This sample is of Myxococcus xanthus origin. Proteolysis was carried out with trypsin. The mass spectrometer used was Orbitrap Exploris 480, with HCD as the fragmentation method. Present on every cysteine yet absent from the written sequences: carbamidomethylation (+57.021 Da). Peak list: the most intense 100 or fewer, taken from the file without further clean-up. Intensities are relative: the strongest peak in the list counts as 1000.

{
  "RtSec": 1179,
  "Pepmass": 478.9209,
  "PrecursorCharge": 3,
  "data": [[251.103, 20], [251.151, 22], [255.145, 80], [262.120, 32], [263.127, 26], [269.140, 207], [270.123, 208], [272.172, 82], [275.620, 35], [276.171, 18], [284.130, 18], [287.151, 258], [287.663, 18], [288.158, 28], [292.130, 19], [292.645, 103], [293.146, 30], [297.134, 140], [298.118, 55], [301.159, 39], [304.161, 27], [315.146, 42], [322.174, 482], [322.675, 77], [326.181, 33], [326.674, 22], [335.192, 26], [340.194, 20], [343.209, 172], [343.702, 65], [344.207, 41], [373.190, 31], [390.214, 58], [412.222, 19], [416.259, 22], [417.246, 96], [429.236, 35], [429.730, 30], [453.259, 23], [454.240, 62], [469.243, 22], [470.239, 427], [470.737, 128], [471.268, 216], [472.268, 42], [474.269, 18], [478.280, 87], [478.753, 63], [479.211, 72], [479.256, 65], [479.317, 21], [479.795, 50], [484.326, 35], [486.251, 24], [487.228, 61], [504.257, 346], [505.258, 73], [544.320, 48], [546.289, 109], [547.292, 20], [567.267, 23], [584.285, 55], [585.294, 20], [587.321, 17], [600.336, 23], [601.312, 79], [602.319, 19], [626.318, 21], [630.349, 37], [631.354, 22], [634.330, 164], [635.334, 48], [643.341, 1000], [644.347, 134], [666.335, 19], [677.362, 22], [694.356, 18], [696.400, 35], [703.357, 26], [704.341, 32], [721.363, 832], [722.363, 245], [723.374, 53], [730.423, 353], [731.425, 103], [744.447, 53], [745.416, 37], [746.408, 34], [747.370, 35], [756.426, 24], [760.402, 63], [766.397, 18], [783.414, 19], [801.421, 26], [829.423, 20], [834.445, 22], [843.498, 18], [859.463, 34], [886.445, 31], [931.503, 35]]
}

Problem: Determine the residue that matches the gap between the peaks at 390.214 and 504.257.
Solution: Observed difference: 114.043. Matching residue: asparagine (N). Residue mass: 114.043.

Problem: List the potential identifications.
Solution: NFKNPLSYQAPR
Estimated confidence: 99%

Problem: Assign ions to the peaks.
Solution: y2 +PR at 272.172; y3 +A at 343.209; y4 +Q at 471.268; y5 +Y at 634.330; y6 +S at 721.363; y7 +L at 834.445; y8 +P at 931.503; y10++ +KN at 587.321; b2 +NF at 262.120; b3 +K at 390.214; b4 +N at 504.257; b5 +P at 601.312; b5++ at 301.159; b7 +LS at 801.421; y2-NH3 at 255.145; y3-NH3 at 326.181; y4-H2O at 453.259; y4-NH3 at 454.240; y6-H2O at 703.357; y6-NH3 at 704.341; b3-NH3 at 373.190; b4-H2O at 486.251; b4-NH3 at 487.228; b5-NH3 at 584.285; b5-NH3++ at 292.645; b7-H2O at 783.414; internal-NPLS at 412.222; b5-NH3++ iso1 at 293.146; y4 iso1 at 472.268; b4 iso1 at 505.258; b5-NH3 iso1 at 585.294; b5 iso1 at 602.319; y5 iso1 at 635.334; y6 iso1 at 722.363
Probable co-eluting peptide: QWPELER [z=2] - y2 at 304.161; b2 at 315.146; y3 at 417.246; y4 at 546.289; y5 at 643.341; y6 at 829.423